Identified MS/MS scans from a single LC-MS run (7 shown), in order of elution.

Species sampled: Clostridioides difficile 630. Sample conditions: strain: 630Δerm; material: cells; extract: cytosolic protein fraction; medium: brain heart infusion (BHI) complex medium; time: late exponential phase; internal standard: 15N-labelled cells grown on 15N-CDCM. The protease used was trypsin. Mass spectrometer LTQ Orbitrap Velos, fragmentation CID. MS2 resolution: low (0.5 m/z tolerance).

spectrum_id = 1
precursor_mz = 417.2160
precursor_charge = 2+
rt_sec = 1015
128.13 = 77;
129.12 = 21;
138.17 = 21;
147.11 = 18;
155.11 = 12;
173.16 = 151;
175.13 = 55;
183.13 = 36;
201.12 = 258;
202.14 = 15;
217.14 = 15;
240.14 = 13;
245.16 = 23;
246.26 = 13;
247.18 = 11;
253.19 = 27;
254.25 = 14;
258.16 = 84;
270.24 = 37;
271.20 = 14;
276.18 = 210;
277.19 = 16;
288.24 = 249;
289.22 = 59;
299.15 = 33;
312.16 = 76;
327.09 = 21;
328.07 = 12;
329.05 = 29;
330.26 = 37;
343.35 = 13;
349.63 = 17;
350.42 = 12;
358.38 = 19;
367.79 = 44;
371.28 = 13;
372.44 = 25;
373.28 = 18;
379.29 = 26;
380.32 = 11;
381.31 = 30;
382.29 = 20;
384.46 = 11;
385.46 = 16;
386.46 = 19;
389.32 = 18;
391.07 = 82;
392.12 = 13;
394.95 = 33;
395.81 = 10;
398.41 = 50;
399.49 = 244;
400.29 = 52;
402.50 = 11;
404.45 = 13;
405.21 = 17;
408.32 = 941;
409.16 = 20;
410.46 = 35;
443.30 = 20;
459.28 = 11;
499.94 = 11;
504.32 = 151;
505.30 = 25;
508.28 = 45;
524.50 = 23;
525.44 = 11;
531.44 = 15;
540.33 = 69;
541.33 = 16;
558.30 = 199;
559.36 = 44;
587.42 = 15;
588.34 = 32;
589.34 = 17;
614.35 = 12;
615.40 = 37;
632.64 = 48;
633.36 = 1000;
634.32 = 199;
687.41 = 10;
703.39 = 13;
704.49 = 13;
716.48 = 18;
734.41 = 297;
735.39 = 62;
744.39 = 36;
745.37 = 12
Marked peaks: y2 +EK (276.18), y3 +D (391.07), y4 +I (504.32), y5 +E (633.36), y6 +T (734.41), y6^2 (367.79), b2 +VT (201.12), b3 +E (330.26), b5 +ID (558.30), y2-H2O (258.16), y5-H2O (615.40), b2-H2O (183.13), b3-H2O (312.16), b5-H2O (540.33), a2 (173.16), precursor-H2O^2 (408.32), y3 iso1 (392.12), y4 iso1 (505.30), b5-H2O iso1 (541.33), b5 iso1 (559.36), y5 iso1 (634.32), y6 iso1 (735.39)
Likeliest peptide: VTEIDEK
Certainty: near certain
Theoretical neutral mass: 832.4178 Da
From protein: Polyribonucleotide nucleotidyltransferase (pnp, Q18BI4)
Species: Clostridioides difficile

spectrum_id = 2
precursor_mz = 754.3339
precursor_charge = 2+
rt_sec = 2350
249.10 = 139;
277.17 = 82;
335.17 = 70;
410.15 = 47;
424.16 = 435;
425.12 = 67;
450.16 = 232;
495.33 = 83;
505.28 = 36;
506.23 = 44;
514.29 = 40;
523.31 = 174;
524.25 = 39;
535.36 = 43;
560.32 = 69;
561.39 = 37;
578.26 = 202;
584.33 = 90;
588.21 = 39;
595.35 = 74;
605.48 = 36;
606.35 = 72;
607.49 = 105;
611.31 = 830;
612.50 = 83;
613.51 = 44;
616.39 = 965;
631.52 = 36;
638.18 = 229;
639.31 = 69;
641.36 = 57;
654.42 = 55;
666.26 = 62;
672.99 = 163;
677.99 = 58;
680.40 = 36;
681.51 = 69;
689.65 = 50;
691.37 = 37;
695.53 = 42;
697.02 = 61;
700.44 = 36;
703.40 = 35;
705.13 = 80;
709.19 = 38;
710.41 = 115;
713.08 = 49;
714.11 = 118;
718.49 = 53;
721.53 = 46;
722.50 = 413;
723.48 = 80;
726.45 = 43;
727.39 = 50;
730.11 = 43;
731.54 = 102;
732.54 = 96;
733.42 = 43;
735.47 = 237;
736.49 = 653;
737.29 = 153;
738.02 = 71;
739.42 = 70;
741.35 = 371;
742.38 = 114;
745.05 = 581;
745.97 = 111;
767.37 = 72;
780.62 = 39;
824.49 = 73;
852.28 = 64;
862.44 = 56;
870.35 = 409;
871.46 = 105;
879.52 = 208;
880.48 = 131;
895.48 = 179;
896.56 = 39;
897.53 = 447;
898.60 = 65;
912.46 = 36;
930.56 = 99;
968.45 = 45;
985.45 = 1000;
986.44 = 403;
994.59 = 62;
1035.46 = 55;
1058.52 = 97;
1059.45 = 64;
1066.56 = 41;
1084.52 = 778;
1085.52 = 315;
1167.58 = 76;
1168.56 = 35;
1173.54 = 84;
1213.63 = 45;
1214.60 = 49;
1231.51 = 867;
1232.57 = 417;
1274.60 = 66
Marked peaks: y3 +TSK (335.17), y4 +D (450.16), y5 +Q (578.26), y6 +Y (741.35), y7 +E (870.35), y8 +D (985.45), y9 +V (1084.52), y10 +M(ox) (1231.51), y10^2 (616.39), y11^2 +I (672.99), b2 +YI (277.17), b3 +M(ox) (424.16), b4 +V (523.31), b5 +D (638.18), b6 +E (767.37), b8 +YQ (1058.52), b9 +D (1173.54), b10 +T (1274.60), y5-H2O (560.32), y7-H2O (852.28), y8-NH3 (968.45), y9-H2O (1066.56), y10-H2O^2 (607.49), b4-H2O (505.28), b7-H2O (912.46), a2 (249.10), a4 (495.33), precursor-H2O^2 (745.05), b3 iso1 (425.12), b4 iso1 (524.25), b5 iso1 (639.31), y6 iso1 (742.38), y7 iso1 (871.46), y8 iso1 (986.44), b8 iso1 (1059.45), y9 iso1 (1085.52), y10 iso1 (1232.57)
Likeliest peptide: YIM(ox)VDEYQDTSK
Certainty: near certain
Theoretical neutral mass: 1506.6548 Da
From protein: ATP-dependent DNA helicase PcrA (pcrA, Q18D66)
Species: Clostridioides difficile

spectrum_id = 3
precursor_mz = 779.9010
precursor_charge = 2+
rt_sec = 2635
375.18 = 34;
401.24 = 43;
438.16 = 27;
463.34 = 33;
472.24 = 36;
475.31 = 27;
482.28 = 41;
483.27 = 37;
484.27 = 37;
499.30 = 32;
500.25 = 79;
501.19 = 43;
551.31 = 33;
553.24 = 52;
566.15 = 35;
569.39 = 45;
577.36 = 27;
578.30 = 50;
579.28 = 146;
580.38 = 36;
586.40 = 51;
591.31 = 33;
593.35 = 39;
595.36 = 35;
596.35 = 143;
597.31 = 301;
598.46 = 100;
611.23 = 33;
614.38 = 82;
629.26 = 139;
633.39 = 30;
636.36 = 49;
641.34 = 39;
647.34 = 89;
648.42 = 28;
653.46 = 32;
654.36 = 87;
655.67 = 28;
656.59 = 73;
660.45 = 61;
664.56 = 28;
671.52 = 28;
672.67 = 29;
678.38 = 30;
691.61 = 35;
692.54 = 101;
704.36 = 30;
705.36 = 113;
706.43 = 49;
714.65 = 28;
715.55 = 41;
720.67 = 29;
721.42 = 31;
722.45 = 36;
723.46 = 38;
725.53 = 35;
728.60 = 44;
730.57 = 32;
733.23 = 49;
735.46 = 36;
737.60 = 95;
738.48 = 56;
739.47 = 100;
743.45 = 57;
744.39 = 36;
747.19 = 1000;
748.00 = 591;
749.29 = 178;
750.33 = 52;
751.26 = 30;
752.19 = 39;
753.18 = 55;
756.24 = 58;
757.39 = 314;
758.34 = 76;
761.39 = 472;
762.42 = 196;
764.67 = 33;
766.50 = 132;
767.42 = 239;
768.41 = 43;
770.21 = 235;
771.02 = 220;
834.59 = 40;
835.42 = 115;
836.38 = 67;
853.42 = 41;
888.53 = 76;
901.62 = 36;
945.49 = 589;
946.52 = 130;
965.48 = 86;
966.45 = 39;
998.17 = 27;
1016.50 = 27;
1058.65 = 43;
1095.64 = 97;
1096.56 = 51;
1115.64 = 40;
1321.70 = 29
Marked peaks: y3 +VEK (375.18), y5 +SE (591.31), y6 +S (678.38), y8 +IP (888.53), y9 +G (945.49), y10 +I (1058.65), y11 +G (1115.64), b6 (614.38), b6-H2O (596.35), b6-NH3 (597.31), b7-NH3 (654.36), b8-H2O (766.50), b8-NH3 (767.42), a6 (586.40), b6-NH3 iso1 (598.46), b8-NH3 iso1 (768.41), y9 iso1 (946.52)
Likeliest peptide: ITDNGIGIPSSEVEK
Certainty: near certain
Theoretical neutral mass: 1557.7886 Da
From protein: DNA mismatch repair protein MutL (mutL, Q187T7)
Species: Clostridioides difficile

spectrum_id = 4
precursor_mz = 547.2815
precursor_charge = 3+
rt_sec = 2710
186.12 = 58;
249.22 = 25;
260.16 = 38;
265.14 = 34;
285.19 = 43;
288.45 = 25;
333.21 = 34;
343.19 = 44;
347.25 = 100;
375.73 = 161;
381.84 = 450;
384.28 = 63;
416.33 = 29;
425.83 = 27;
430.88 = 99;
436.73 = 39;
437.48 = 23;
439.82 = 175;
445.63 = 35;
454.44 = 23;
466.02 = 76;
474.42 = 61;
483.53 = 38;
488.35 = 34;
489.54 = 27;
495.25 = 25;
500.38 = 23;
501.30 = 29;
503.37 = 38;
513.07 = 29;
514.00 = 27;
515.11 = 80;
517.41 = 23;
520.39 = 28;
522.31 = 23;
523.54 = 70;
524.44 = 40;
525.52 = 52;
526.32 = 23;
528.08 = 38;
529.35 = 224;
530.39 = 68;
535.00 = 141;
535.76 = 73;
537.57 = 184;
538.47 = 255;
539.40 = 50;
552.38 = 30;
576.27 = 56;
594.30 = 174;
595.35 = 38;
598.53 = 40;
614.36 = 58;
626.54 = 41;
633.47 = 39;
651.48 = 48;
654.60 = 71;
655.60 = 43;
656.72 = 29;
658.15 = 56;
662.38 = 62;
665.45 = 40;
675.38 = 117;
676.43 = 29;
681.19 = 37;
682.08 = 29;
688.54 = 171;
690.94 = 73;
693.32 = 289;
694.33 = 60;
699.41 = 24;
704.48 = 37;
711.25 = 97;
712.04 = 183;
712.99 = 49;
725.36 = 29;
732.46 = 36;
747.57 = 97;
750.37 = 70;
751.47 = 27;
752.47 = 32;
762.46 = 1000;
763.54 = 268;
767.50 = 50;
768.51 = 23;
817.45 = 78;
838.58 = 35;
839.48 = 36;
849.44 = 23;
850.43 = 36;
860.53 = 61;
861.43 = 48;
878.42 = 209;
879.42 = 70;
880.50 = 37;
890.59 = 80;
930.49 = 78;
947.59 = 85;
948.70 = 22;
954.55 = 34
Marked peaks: y2 +IK (260.16), y4 +YE (552.38), y5 +I (665.45), y6 +P (762.46), y6^2 (381.84), y7 +Q (890.59), y8 +G (947.59), y13^2 (688.54), b2 +YT (265.14), b6 (594.30), b7 +V (693.32), b7^2 (347.25), b8 +G (750.37), b8^2 (375.73), b9 +Q (878.42), b9^2 (439.82), b14^2 (747.57), b6-H2O (576.27), b7-H2O (675.38), b9-H2O^2 (430.88), b6 iso1 (595.35), b7-H2O iso1 (676.43), b7 iso1 (694.33), b8 iso1 (751.47), y6 iso1 (763.54), b9 iso1 (879.42), y8 iso1 (948.70)
Likeliest peptide: YTGGSQVGQPIYEIK
Certainty: near certain
Theoretical neutral mass: 1638.8253 Da
From protein: Cell wall binding protein cwp2 (cwp2, Q183M5)
Species: Clostridioides difficile

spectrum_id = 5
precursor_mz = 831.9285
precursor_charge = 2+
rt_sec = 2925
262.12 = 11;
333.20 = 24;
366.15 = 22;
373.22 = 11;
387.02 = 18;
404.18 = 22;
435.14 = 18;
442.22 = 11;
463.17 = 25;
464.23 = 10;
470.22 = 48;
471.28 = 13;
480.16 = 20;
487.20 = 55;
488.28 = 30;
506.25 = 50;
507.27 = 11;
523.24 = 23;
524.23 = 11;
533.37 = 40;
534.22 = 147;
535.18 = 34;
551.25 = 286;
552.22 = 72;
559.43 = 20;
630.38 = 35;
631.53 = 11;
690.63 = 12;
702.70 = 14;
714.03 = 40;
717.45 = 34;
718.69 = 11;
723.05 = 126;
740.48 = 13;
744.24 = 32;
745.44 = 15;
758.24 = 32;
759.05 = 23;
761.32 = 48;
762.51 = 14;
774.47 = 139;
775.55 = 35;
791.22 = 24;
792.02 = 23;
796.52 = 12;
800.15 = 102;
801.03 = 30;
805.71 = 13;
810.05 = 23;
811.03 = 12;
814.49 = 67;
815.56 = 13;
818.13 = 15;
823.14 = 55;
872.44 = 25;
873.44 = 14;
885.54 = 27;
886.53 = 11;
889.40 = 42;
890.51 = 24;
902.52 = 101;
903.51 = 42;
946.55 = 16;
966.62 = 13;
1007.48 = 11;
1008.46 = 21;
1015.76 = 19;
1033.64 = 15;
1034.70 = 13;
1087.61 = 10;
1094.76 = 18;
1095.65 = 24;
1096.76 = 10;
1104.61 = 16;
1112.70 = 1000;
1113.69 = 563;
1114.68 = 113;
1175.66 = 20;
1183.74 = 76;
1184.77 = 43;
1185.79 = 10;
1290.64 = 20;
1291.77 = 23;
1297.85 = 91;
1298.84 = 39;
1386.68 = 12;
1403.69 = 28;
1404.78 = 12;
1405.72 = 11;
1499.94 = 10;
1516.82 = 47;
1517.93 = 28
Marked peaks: y7 (717.45), y8 +G (774.47), y9 +Q (902.52), y11 +PI (1112.70), y12 +A (1183.74), y13 +N (1297.85), y14^2 +M(ox) (723.05), b3 +FAM(ox) (366.15), b5 +NA (551.25), b7 +PI (761.32), b8 +Q (889.40), b14 (1403.69), b15 +I (1516.82), y9-NH3 (885.54), y11-NH3 (1095.65), b4-NH3 (463.17), b5-H2O (533.37), b5-NH3 (534.22), b7-NH3 (744.24), b8-NH3 (872.44), a5 (523.24), precursor-H2O^2 (823.14), b4-NH3 iso1 (464.23), b5-NH3 iso1 (535.18), b5 iso1 (552.22), b7 iso1 (762.51), y8 iso1 (775.55), b8-NH3 iso1 (873.44), y9-NH3 iso1 (886.53), b8 iso1 (890.51), y9 iso1 (903.51), y11-NH3 iso1 (1096.76), y11 iso1 (1113.69), y12 iso1 (1184.77), y13 iso1 (1298.84), b14 iso1 (1404.78), b15 iso1 (1517.93)
Likeliest peptide: FAM(ox)NAPIQGSAADIIK
Certainty: near certain
Theoretical neutral mass: 1661.8447 Da
From protein: DNA polymerase I (polA, Q18AY7)
Species: Clostridioides difficile

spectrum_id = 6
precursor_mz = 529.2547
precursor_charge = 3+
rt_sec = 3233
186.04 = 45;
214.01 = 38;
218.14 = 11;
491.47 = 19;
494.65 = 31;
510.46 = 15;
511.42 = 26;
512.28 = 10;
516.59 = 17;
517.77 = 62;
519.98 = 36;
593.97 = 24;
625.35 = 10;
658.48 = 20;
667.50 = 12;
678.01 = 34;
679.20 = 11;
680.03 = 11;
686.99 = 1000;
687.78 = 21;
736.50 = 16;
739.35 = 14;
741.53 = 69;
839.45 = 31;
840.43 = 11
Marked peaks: y9^2 (593.97), y10^2 +E (658.48), y11^2 +G (686.99), b2 +NV (214.01), y11-H2O^2 (678.01), a2 (186.04)
Likeliest peptide: NVGEESFYLEKDR
Certainty: very likely
Theoretical neutral mass: 1584.7420 Da
From protein: glutamine synthetase (glnA, Q18BL0)
Species: Clostridioides difficile

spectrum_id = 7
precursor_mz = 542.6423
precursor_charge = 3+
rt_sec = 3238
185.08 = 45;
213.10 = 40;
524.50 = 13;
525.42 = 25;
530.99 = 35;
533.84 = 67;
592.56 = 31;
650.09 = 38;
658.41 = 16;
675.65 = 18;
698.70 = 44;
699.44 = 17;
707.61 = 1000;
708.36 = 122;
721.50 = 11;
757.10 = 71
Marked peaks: y6 (658.41), y11^2 (592.56), y12^2 +D (650.09), y13^2 +D (707.61), y14^2 +V (757.10), b2 +LV (213.10), y5-H2O (525.42), a2 (185.08)
Likeliest peptide: LVDDGKLNLDTPVVK
Certainty: very likely
Theoretical neutral mass: 1624.9036 Da
From protein: Cell surface protein putative penicillin-binding protein cwp20 (cwp20, Q18BY9)
Species: Clostridioides difficile